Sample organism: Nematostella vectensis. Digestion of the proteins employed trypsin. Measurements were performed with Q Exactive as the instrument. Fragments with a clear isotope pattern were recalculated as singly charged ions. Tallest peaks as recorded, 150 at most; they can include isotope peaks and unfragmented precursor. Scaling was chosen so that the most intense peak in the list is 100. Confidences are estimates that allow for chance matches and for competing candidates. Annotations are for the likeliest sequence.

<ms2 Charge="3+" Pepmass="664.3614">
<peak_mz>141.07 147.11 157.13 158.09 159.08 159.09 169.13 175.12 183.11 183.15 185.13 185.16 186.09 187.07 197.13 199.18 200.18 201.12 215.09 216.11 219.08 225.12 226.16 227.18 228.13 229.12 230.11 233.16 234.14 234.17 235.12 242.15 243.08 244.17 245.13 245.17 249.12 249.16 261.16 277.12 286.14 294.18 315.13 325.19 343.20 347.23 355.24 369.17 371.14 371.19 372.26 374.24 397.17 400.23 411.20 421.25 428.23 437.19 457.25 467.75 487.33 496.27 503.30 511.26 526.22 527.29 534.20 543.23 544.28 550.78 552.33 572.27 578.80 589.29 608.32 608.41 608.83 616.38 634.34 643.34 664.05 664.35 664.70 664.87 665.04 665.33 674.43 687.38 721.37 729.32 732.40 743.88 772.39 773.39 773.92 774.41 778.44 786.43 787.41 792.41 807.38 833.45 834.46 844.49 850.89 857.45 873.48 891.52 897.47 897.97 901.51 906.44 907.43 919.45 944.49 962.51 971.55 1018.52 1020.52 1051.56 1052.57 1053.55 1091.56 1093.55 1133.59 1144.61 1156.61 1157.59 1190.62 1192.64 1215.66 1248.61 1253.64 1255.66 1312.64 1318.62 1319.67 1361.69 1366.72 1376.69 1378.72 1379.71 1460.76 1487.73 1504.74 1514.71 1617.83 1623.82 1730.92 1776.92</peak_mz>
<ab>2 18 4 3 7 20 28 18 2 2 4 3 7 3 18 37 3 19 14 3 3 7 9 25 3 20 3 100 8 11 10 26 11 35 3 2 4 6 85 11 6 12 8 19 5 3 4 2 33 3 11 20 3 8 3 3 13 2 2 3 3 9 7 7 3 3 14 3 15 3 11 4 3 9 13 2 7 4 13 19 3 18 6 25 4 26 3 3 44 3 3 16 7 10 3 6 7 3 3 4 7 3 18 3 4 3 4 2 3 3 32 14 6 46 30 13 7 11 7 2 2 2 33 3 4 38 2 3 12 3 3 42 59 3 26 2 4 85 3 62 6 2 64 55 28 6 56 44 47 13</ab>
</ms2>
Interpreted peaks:
- 147.11: y1
- 244.17: y2
- 372.26: y3
- 503.30: y4
- 634.34: y5
- 721.37: y6
- 834.46: y7
- 962.51: y8
- 1091.56: y9
- 1190.62: y10
- 1319.67: y11
- 1376.69: y12
- 1504.74: y13
- 1617.83: y14
- 1730.92: y15
- 261.16: b2
- 374.24: b3
- 226.16: y2-18
- 355.24: y3-17
- 1487.73: y13-17
- 743.88: y13-18^2+
- 857.45: y15-17^2+
- 233.16: a2
- 315.13: int. QGE
- 234.17: a2 13C
- 245.17: y2 13C
Leading candidate: FLILQGEVEQISMMKPK [firm, 99%]
Modifications: none
Formula: C90H151N21O25S2
Matched intensity: 35%
Bond coverage: 15 of 16
Source protein: Structural maintenance of chromosomes protein (NEMVEDRAFT_v1g106520, A7S6N1)
Residues whose order the peaks leave open: F1-L2